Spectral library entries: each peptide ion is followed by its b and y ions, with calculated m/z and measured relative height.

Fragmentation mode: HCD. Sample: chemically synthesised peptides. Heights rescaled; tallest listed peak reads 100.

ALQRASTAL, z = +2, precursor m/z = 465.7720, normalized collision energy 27
<peaks>
132.1019 = 65 "y1"
185.1284 = 19 "b2"
203.1390 = 36 "y2"
270.6663 = 2 "b5++"
304.1867 = 3 "y3"
313.1870 = 2 "b3"
314.1823 = 2 "b6++"
364.7061 = 7 "b7++"
373.7114 = 2 "y7++"
391.2187 = 8 "y4"
400.2247 = 3 "b8++"
430.2534 = 4 "y8++"
462.2558 = 1 "y5"
469.2881 = 10 "b4"
540.3253 = 13 "b5"
618.3569 = 14 "y6"
627.3573 = 21 "b6"
728.4050 = 77 "b7"
746.4155 = 65 "y7"
799.4421 = 100 "b8"
859.4996 = 3 "y8"
</peaks>

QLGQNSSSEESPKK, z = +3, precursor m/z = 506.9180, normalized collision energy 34
<peaks>
147.1128 = 33 "y1"
299.1714 = 19 "b3"
372.2605 = 67 "y3"
446.2245 = 19 "y8++"
459.2926 = 43 "y4"
489.7405 = 29 "y9++"
546.7620 = 27 "y10++"
588.3351 = 39 "y5"
639.3021 = 27 "y12++"
717.3777 = 43 "y6"
804.4098 = 100 "y7"
891.4418 = 59 "y8"
978.4738 = 15 "y9"
1092.5167 = 17 "y10"
</peaks>

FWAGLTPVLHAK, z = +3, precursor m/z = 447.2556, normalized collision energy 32
<peaks>
147.1128 = 30 "y1"
218.1499 = 17 "y2"
332.7107 = 49 "y6++"
334.1550 = 28 "b2"
355.2088 = 38 "y3"
383.2345 = 7 "y7++"
405.1921 = 8 "b3"
462.2136 = 18 "b4"
468.2873 = 36 "y9++"
468.2929 = 36 "y4"
567.3613 = 28 "y5"
575.2977 = 10 "b5"
664.4141 = 100 "y6"
765.4617 = 19 "y7"
935.5673 = 6 "y9"
</peaks>

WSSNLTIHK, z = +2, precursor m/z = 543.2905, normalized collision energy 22
<peaks>
147.1128 = 33 "y1"
274.1186 = 42 "b2"
284.1717 = 17 "y2"
406.7349 = 19 "y7++"
450.2509 = 10 "y8++"
498.3035 = 22 "y4"
725.4304 = 18 "y6"
802.4094 = 7 "b7"
812.4625 = 100 "y7"
899.4945 = 64 "y8"
939.4683 = 24 "b8"
</peaks>

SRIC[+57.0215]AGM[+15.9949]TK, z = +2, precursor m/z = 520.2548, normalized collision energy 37
<peaks>
147.1128 = 70 "y1"
244.1404 = 15 "b2"
248.1605 = 49 "y2"
259.1312 = 5 "b4++"
294.6497 = 6 "b5++"
323.1605 = 15 "b6++"
357.2245 = 6 "b3"
395.1959 = 3 "y3"
396.6782 = 2 "b7++"
452.2173 = 3 "y4"
517.2551 = 17 "b4"
523.2545 = 5 "y5"
588.2922 = 16 "b5"
645.3137 = 100 "b6"
683.2851 = 8 "y6"
792.3491 = 20 "b7"
796.3692 = 7 "y7"
893.3968 = 6 "b8"
</peaks>